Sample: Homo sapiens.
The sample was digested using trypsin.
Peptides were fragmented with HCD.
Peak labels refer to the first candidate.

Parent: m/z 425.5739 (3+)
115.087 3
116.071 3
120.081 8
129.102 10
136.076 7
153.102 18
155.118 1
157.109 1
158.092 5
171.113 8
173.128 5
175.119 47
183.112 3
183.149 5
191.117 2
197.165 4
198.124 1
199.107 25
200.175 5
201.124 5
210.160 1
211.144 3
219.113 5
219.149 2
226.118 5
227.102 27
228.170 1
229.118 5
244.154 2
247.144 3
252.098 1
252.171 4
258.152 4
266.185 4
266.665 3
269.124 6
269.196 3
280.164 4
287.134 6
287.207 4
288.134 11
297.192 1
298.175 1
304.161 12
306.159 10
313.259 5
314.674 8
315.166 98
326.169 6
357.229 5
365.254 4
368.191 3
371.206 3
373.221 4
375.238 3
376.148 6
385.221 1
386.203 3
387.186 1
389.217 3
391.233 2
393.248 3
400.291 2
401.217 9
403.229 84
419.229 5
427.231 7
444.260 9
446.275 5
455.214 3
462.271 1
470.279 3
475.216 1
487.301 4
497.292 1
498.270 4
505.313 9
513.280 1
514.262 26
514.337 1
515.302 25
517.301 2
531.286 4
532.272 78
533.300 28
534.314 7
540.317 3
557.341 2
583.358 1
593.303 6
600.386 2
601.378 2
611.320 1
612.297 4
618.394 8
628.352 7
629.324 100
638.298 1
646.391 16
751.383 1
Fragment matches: y5 = 629.324; y5^2 = 315.166; y3 = 403.229; y4 = 532.272; y1 = 175.119; int. PQ[Deamidated] = 227.102; y4-H2O = 514.262; int. PQ[Deamidated]-CO = 199.107; b5-H2O = 515.302; b6 = 646.391; y2 = 304.161; y5-H2O^2 = 306.159; Imm-F = 120.081; a6 = 618.394; y2-NH3 = 287.134; int. PQ[Deamidated]V = 326.169; int. SL-CO = 173.128; int. FASL = 419.229; y1-NH3 = 158.092; a2 = 200.175; b3-H2O = 357.229; b4 = 446.275; int. SL = 201.124; int. Q[Deamidated]V = 229.118; int. FA = 219.113; b5-H2O^2 = 258.152; y5-NH3 = 612.297; int. SLP-H2O = 280.164; y3-NH3 = 386.203; b3 = 375.238; int. SL-H2O = 183.112; int. VF = 247.144; b2-NH3 = 211.144; int. PQ[Deamidated]VE = 455.214; int. FA-CO = 191.117; int. VF-CO = 219.149; y3-H2O = 385.221; b2-H2O = 210.160; b2 = 228.170; int. SLP = 298.175; y1-H2O = 157.109
Peptide call: KVFASLPQ[Deamidated]VER
Confidence: near certain, 99%
PTMs: deamidation on Q8
Monoisotopic mass: 1273.7030 Da
Cleavages seen: 8 of 10
Source protein: WD repeat-containing protein 1 (WDR1, O75083)
Protein positions: 7-17
Protein's organism: Homo sapiens
Measured neutral mass: 1273.700 Da
Order not fixed by the main ion series: K1-V2, S5-L6